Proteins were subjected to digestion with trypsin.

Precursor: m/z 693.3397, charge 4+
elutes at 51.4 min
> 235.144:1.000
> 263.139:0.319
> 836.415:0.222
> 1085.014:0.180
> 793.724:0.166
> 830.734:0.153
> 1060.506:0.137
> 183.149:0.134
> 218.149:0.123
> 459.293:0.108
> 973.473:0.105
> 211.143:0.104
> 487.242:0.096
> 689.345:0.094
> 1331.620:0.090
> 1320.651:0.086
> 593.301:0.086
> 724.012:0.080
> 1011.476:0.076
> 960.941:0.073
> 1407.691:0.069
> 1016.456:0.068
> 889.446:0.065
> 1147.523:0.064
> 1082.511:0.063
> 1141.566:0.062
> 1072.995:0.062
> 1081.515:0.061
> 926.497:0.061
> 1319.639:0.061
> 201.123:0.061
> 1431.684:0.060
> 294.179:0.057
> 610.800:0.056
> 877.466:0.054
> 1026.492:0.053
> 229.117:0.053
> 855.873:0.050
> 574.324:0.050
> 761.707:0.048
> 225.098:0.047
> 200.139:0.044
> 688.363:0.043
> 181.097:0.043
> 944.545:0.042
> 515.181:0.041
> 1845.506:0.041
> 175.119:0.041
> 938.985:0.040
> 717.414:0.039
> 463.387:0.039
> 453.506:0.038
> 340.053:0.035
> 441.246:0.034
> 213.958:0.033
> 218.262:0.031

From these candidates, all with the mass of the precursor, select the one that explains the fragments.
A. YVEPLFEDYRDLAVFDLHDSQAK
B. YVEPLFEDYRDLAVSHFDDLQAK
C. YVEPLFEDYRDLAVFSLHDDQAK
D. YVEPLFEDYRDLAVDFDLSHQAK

The peptide is YVEPLFEDYRDLAVSHFDDLQAK (B). b and y ions matched to peaks: 10 for A, 15 for B, 9 for C and 9 for D.

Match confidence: 0.99
What each peak is: 218.149 [y2 +AK] | 459.293 [y4 +LQ] | 574.324 [y5 +D] | 689.345 [y6 +D] | 836.415 [y7 +F] | 973.473 [y8 +H] | 487.242 [y8^2] | 1060.506 [y9 +S] | 889.446 [y15^2] | 593.301 [y15^3] | 1011.476 [y17^2 +ED] | 1085.014 [y18^2 +F] | 1141.566 [y19^2 +L] | 793.724 [y20^3 +P] | 263.139 [b2 +YV] | 200.139 [y2-H2O] | 201.123 [y2-NH3] | 1147.523 [b19-H2O^2] | 235.144 [a2] | 183.149 [internal-PL-CO] | 211.143 [internal-PL] | 225.098 [internal-SH] | 229.117 [internal-VE]